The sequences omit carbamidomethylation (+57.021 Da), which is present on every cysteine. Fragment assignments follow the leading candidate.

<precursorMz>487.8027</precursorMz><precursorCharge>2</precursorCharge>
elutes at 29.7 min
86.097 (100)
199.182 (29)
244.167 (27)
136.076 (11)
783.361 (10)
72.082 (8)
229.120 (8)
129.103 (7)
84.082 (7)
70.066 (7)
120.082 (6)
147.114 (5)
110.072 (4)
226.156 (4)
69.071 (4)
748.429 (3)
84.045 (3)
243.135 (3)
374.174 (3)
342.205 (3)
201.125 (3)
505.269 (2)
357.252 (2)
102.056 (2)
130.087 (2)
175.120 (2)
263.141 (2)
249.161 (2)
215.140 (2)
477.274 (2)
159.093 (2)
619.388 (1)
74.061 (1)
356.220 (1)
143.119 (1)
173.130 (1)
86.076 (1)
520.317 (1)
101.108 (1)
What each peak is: 147.114 y1, 244.167 y2, 357.252 y3, 520.317 y4, 619.388 y5, 748.429 y6, 356.220 b3, 129.103 y1-H2O, 130.087 y1-NH3, 226.156 y2-H2O, 199.182 a2, 201.125 internal EV-CO, 215.140 internal IE-CO, 229.120 internal EV, 243.135 internal IE, 263.141 internal VY, 342.205 internal IEV, 505.269 internal IEVY, 70.066 imm. P, 72.082 imm. V, 84.045 imm. E-H2O, 84.082 imm. K-NH3, 86.097 imm. L/I, 101.108 imm. K, 102.056 imm. E, 136.076 imm. Y
Best candidate: IIEVYIPK
Confidence: 0.90
Calculated monoisotopic mass: 973.5848 Da
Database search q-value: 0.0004
From protein: HSP40, subfamily A (PF3D7_1437900, Q8IL88)
Order not shown by the fragments: none

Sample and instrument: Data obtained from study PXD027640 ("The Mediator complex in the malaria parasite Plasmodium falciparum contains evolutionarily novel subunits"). This one is from Plasmodium falciparum 3D7. Conditions of this sample: strain: 3D7; genotype: PfMed31 HA-tagged; treatment: bait: PfMed31-HA. The digesting enzyme was trypsin. Measurements were performed with Q Exactive as the instrument.